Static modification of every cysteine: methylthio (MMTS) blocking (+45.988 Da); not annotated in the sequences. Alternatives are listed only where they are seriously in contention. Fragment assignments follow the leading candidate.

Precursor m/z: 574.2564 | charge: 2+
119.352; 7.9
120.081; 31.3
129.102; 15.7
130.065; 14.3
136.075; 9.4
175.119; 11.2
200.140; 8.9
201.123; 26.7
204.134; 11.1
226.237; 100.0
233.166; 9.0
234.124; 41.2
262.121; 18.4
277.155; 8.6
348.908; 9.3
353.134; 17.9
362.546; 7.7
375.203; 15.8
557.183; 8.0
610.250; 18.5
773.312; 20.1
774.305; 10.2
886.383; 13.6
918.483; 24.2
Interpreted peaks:
ion	m/z
immonium F	120.081
y1-H2O	129.102
immonium Y	136.075
y2	204.134
a2	234.124
b2	262.121
internal LY	277.155
y3	353.134
b3	375.203
y5	610.250
y6	773.312
y7	886.383
Proposed peptide: NFLYAWCGK 0.99
PTMs: only the fixed ones; Monoisotopic mass: 1146.4991 Da; Intensity explained: 48%; Bond coverage: 5 of 8; Precursor neutral mass: 1146.498 Da; Residues the ladder does not order: N1-F2, A5-W6, G8-K9

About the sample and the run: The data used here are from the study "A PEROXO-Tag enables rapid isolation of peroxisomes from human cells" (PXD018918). The biological source of the sample is Homo sapiens. Experimental condition: strain: HEK293T; material: whole-cell lysate; extract: none (whole-cell digest); pool: Control-PEROXO and HA-PEROXO cells combined, high pH fractionated. For digestion, trypsin was used. Source instrument: Q Exactive HF-X.